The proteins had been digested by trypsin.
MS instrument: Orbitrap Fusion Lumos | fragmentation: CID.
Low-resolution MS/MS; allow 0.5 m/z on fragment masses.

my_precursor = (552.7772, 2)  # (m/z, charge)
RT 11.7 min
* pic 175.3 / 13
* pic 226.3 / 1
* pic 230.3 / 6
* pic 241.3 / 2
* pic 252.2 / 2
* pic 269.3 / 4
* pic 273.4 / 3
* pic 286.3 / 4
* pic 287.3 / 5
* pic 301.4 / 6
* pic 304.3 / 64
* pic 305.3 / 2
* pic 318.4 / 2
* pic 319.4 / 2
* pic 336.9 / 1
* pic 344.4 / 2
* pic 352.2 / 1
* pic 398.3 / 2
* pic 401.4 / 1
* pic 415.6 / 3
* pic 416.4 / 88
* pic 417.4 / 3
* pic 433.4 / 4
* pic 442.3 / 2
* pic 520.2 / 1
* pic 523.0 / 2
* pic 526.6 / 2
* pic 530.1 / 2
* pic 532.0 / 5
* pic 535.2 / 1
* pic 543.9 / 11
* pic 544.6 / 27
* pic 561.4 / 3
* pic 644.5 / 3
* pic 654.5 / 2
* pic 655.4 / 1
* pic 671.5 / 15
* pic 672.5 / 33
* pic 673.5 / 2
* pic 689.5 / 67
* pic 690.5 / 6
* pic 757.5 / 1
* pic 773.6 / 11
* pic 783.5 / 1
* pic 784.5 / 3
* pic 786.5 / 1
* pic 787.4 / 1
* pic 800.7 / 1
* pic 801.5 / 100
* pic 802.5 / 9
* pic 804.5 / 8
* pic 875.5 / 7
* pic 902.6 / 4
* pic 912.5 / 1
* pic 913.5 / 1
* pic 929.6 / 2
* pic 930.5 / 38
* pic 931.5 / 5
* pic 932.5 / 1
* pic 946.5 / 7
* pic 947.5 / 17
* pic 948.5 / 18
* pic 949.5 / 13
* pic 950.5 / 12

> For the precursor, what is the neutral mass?
It is 1103.540 Da, since (m/z − 1.00728) × 2 gives that value.

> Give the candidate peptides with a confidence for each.
[TMT6plex]-ADQQEER
Probability correct: 99%

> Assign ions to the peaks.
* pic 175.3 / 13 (y(1))
* pic 226.3 / 1 (?)
* pic 230.3 / 6 (?)
* pic 241.3 / 2 (?)
* pic 252.2 / 2 (?)
* pic 269.3 / 4 (?)
* pic 273.4 / 3 (a(1))
* pic 286.3 / 4 (y(2)-H2O)
* pic 287.3 / 5 (y(2)-NH3)
* pic 301.4 / 6 (b(1))
* pic 304.3 / 64 (y(2))
* pic 305.3 / 2 (?)
* pic 318.4 / 2 (?)
* pic 319.4 / 2 (?)
* pic 336.9 / 1 (?)
* pic 344.4 / 2 (?)
* pic 352.2 / 1 (?)
* pic 398.3 / 2 (b(2)-H2O)
* pic 401.4 / 1 (?)
* pic 415.6 / 3 (?)
* pic 416.4 / 88 (b(2))
* pic 417.4 / 3 (b(2) M+1)
* pic 433.4 / 4 (y(3))
* pic 442.3 / 2 (?)
* pic 520.2 / 1 (?)
* pic 523.0 / 2 (?)
* pic 526.6 / 2 (?)
* pic 530.1 / 2 (?)
* pic 532.0 / 5 (?)
* pic 535.2 / 1 (?)
* pic 543.9 / 11 (parent-H2O^2+)
* pic 544.6 / 27 (?)
* pic 561.4 / 3 (y(4))
* pic 644.5 / 3 (a(4))
* pic 654.5 / 2 (b(4)-H2O)
* pic 655.4 / 1 (?)
* pic 671.5 / 15 (y(5)-H2O)
* pic 672.5 / 33 (b(4))
* pic 673.5 / 2 (b(4) M+1)
* pic 689.5 / 67 (y(5))
* pic 690.5 / 6 (y(5) M+1)
* pic 757.5 / 1 (?)
* pic 773.6 / 11 (a(5))
* pic 783.5 / 1 (?)
* pic 784.5 / 3 (b(5)-NH3)
* pic 786.5 / 1 (?)
* pic 787.4 / 1 (?)
* pic 800.7 / 1 (?)
* pic 801.5 / 100 (b(5))
* pic 802.5 / 9 (b(5) M+1)
* pic 804.5 / 8 (y(6))
* pic 875.5 / 7 (?)
* pic 902.6 / 4 (a(6))
* pic 912.5 / 1 (?)
* pic 913.5 / 1 (?)
* pic 929.6 / 2 (?)
* pic 930.5 / 38 (b(6))
* pic 931.5 / 5 (b(6) M+1)
* pic 932.5 / 1 (?)
* pic 946.5 / 7 (?)
* pic 947.5 / 17 (?)
* pic 948.5 / 18 (?)
* pic 949.5 / 13 (?)
* pic 950.5 / 12 (?)

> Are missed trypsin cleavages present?
It has none.

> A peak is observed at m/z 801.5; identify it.
m/z 801.5, ion b(5), the first 5 residues (ADQQE), charge 1+.

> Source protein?
ATP-dependent RNA helicase DDX24 (DDX24, Q9GZR7), residues 773 to 779.